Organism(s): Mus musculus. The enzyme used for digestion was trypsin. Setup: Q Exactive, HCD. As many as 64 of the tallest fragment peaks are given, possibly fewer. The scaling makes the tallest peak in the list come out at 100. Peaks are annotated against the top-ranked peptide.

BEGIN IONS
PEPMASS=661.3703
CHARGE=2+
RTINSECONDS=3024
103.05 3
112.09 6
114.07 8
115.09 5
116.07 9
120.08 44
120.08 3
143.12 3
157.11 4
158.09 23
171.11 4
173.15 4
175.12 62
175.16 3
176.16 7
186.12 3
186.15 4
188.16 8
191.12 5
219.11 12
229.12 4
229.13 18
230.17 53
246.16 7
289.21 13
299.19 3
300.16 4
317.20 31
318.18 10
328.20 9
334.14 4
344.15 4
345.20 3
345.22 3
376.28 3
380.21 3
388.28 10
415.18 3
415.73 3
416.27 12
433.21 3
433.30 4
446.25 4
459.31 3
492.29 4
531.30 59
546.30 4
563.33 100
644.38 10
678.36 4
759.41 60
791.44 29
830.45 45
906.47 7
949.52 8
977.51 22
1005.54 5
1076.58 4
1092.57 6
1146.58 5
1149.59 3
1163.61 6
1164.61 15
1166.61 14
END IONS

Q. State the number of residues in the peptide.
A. The peptide has 10 residues.

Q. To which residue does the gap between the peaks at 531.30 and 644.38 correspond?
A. The gap amounts to 113.08; the matching residue is leucine or isoleucine (L/I) at residue mass 113.08.

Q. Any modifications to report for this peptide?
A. Yes, the peptide is modified: a TMT 6/10/11-plex tag on the N-terminus.

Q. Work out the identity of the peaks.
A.
- 563.33: y5
- 175.12: y1
- 759.41: b5
- 531.30: b3
- 230.17: cleaved tag
- 830.45: b6
- 120.08: imm F
- 317.20: b1
- 791.44: y7
- 158.09: y1-NH3
- 977.51: b7
- 229.13: y2-NH3
- 289.21: a1
- 416.27: b2
- 219.11: int. AF
- 644.38: b4
- 388.28: a2
- 318.18: int. AFV
- 328.20: y3-NH3
- 949.52: a7
- 246.16: y2
- 906.47: y8
- 112.09: imm R-NH3
- 191.12: int. AF-CO
- 1005.54: y9
- 1076.58: b8
- 678.36: y6
- 157.11: y1-H2O
- 171.11: int. VA
- 492.29: y4
- 546.30: y5-NH3
- 334.14: int. DAF
- 229.12: int. DL
- 344.15: int. DLD
- 300.16: int. LDA
- 345.22: y3
- 143.12: int. VA-CO
- 415.18: int. DLDA
- 433.21: int. DAFV

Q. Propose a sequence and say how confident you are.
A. [TMT6plex]-SVDLDAFVAR
Confidence in the match: 0.99

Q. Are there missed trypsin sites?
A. Missed sites: 0.